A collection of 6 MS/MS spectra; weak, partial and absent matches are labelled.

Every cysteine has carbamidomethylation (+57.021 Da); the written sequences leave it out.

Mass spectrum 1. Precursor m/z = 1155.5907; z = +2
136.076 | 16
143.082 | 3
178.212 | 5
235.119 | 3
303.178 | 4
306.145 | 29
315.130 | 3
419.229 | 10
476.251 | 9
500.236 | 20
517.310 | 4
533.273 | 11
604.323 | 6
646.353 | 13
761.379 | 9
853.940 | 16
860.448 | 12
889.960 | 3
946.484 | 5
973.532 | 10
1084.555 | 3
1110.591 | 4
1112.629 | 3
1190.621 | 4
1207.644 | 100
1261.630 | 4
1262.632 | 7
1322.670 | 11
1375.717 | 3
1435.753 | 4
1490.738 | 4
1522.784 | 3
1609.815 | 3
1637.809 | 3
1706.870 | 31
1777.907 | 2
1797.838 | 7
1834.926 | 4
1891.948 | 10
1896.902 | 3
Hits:
1. [Acetyl]-VYIGGAPSSLDPHLVDETIGAR as its M+1 isotope, 0.99
Peak labels: {"136.076": "immonium Y", "235.119": "internal PH", "303.178": "y3", "500.236": "internal PSSLD", "517.310": "y5", "604.323": "y11++", "646.353": "y6", "761.379": "y7", "853.940": "y16++", "860.448": "y8", "946.484": "y19++", "973.532": "y9", "1084.555": "y21++", "1110.591": "y10", "1190.621": "y11-NH3", "1207.644": "y11", "1322.670": "y12", "1435.753": "y13", "1522.784": "y14", "1609.815": "y15", "1706.870": "y16", "1777.907": "y17", "1834.926": "y18", "1891.948": "y19"}

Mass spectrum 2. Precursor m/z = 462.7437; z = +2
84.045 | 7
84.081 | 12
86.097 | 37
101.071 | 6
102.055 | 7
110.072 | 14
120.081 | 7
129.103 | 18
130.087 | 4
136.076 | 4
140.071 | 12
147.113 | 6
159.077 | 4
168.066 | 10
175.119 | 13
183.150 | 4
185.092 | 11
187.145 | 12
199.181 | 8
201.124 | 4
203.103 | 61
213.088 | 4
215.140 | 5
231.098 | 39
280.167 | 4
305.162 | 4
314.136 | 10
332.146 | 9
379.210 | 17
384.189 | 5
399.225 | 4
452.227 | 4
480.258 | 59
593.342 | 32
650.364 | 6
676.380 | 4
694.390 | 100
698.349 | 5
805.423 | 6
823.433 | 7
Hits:
1. TTEM[Oxidation]VSLK, 0.90
Peak labels: {"84.045": "immonium E-H2O", "84.081": "immonium K-NH3", "86.097": "immonium L/I", "102.055": "immonium E", "129.103": "y1-H2O", "130.087": "y1-NH3", "147.113": "y1", "185.092": "b2-H2O", "203.103": "b2", "215.140": "y4-NH3++", "314.136": "b3-H2O", "332.146": "b3", "805.423": "y7-H2O", "823.433": "y7"}

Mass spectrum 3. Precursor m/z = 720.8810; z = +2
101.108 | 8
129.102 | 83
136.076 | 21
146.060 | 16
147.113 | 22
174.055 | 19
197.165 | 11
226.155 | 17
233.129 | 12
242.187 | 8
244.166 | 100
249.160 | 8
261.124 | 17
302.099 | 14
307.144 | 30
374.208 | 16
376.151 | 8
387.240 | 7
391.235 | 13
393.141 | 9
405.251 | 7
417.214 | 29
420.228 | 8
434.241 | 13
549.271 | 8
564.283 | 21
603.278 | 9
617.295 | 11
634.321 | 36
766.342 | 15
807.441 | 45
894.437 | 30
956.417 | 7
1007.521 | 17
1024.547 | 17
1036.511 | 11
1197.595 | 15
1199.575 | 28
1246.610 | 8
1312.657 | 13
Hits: no confident match

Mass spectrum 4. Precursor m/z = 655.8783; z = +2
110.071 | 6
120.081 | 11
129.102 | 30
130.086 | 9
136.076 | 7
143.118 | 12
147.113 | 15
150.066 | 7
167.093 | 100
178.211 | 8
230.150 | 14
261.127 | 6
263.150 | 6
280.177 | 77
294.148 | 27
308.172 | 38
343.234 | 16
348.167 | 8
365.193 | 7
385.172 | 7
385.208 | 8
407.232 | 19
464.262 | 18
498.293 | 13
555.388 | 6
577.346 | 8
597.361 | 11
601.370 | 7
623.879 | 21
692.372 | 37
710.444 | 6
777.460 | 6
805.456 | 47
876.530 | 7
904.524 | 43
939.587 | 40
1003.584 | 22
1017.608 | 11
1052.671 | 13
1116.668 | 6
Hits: not identified

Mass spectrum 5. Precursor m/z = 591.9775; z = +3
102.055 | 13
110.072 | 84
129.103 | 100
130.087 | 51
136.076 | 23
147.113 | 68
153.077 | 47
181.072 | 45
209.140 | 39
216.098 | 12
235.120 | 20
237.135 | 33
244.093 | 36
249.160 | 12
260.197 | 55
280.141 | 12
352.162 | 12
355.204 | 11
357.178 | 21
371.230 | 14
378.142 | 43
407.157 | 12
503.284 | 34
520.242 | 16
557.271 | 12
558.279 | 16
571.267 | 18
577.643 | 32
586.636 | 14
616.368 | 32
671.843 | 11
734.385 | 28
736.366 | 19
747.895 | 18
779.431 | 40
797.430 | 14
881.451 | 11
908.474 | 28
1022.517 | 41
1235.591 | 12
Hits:
1. [Acetyl]-HVDKTKNEYINEIK as its M+1 isotope, 0.99
Peak labels: {"102.055": "immonium E", "110.072": "immonium H", "129.103": "y1-H2O", "130.087": "y1-NH3", "136.076": "immonium Y", "147.113": "y1", "216.098": "internal NE-CO", "244.093": "internal NE", "260.197": "y2", "357.178": "internal INE", "371.230": "y3-H2O", "407.157": "internal NEY", "503.284": "y4", "520.242": "internal NEYI", "616.368": "y5", "734.385": "b6-NH3", "747.895": "y12++", "779.431": "y6", "797.430": "y13++", "908.474": "y7", "1022.517": "y8"}

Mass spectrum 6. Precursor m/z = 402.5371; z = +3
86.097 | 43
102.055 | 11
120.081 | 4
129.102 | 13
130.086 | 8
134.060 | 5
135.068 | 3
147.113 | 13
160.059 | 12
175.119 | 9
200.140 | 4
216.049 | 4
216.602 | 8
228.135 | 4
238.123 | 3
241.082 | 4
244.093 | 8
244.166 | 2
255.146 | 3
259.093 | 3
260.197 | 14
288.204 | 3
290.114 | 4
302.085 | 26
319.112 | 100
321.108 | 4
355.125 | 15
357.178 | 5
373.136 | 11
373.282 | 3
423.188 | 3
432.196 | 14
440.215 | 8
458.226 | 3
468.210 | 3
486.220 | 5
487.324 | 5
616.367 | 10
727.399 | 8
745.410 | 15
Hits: none found

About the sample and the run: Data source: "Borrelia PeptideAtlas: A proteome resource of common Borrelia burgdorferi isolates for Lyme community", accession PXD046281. Species sampled: Borreliella burgdorferi.